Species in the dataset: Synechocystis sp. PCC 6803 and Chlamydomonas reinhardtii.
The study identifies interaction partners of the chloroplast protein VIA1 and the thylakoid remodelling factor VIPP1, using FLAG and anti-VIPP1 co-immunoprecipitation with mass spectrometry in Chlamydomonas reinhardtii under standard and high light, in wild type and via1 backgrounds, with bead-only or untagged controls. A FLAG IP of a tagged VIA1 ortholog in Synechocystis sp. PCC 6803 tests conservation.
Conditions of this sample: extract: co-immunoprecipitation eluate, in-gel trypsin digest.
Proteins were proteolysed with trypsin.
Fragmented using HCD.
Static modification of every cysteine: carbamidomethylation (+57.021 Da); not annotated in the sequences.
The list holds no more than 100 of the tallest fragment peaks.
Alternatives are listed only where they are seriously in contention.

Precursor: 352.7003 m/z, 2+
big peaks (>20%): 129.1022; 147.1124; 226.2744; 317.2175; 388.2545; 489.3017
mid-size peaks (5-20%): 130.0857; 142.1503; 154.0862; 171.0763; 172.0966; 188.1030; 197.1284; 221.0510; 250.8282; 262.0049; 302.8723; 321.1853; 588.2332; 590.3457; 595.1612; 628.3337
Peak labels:
mz,ion
147.11,y1 +K
317.22,y3 +GL
388.25,y4 +A
489.30,y5 +T
590.35,y6 +T
129.10,y1-H2O
130.09,y1-NH3
188.10,a2
Possible sequences:
1) NTTAGLK	0.99
Matched intensity: 45%; Species: Chlamydomonas reinhardtii; Observed mass: 703.386 Da; Order not fixed by the main ion series: G5-L6